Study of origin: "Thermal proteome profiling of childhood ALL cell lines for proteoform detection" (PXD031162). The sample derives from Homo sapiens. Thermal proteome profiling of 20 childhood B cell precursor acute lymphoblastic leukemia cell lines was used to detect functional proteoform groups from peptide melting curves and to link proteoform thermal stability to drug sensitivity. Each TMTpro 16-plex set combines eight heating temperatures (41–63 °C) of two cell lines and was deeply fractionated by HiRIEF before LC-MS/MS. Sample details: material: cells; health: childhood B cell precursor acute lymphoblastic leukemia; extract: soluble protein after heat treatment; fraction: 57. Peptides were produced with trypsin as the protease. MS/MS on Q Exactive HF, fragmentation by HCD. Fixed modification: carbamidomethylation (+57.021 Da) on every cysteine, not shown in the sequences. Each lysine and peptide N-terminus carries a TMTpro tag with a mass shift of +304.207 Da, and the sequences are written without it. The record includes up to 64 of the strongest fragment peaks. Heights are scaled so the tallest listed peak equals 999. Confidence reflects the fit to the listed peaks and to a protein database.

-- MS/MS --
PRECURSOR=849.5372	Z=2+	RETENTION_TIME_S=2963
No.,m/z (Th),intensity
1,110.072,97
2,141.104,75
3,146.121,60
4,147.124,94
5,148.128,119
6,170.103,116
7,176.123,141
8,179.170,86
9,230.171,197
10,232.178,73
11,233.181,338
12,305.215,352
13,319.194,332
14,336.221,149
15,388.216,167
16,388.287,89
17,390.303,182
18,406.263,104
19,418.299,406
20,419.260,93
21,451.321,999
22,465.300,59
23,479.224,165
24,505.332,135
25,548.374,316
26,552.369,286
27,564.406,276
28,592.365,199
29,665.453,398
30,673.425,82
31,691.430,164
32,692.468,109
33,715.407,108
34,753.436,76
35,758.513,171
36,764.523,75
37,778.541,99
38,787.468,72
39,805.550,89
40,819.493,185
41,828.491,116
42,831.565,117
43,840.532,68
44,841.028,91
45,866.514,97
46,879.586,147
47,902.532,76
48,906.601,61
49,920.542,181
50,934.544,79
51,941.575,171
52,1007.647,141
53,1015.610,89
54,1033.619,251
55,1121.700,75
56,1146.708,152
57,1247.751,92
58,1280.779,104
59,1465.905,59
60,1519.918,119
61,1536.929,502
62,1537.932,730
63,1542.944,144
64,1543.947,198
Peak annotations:
y1 451.321
y2 552.369
y3 665.453
y4 778.541
y5 879.586
y6 1007.647
y9 1280.779
b1 418.299
b2 505.332
b3 592.365
b4 691.430
b5 819.493
b6 920.542
b7 1033.619
b8 1146.708
b9 1247.751
b4-H2O 673.425
b6-H2O 902.532
b7-H2O 1015.610
a1 390.303
precursor-H2O^2+ 840.532
precursor-NH3^2+ 841.028
intact tag 305.215
Possible peptides:
#1 LSSVQTLLTK (confidence 99%)
Modifications: only the fixed ones
Monoisotopic mass: 1697.0584 Da
Precursor error: +0.8 ppm
Bond coverage: 9 of 9
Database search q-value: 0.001
Protein: Spectrin alpha chain, non-erythrocytic 1 (SPTAN1, Q13813)
Position in protein: 2008-2017
Species: Homo sapiens
Observed mass: 1697.060 Da
Residues the ladder does not order: none